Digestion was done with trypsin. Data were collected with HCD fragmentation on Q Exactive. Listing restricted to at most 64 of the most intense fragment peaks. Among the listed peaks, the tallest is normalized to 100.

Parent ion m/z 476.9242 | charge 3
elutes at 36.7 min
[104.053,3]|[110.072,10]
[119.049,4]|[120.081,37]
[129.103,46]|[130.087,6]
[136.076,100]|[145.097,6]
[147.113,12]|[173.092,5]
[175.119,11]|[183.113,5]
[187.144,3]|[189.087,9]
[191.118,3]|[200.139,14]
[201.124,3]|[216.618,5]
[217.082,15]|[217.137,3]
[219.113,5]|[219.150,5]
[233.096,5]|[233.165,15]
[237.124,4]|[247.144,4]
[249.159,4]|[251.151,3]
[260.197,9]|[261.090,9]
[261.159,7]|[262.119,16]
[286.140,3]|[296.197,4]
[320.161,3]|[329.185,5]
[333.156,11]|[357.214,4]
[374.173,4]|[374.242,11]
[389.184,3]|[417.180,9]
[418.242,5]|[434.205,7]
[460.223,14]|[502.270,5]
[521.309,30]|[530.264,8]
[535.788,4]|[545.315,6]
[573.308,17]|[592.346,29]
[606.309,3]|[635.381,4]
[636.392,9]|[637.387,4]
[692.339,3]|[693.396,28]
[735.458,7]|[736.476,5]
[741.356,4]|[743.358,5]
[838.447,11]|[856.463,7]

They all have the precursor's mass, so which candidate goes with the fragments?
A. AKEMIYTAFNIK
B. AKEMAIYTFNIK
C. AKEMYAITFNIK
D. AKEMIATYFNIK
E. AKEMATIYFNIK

A; AKEMIYTAFNIK. A count of matched b and y ions gives 12 for A, 8 for B, 8 for C, 10 for D and 8 for E.

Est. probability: 0.99
Annotation: 104.053 Imm-M; 120.081 Imm-F; 129.103 y1-H2O; 130.087 y1-NH3; 136.076 Imm-Y; 145.097 int TA-CO; 147.113 y1; 173.092 int TA; 183.113 b2-NH3; 191.118 int AF-CO; 200.139 b2; 219.113 int AF; 233.096 int EM-CO; 260.197 y2; 261.090 int EM; 261.159 y4^2; 262.119 int FN; 320.161 int TAF; 329.185 b3; 333.156 int AFN; 357.214 y3-NH3; 374.173 int EMI; 374.242 y3; 389.184 int KEM; 434.205 int TAFN; 460.223 b4; 502.270 int KEMI; 521.309 y4; 545.315 a5; 573.308 b5; 592.346 y5; 606.309 y10-H2O^2; 693.396 y6; 838.447 y7-H2O; 856.463 y7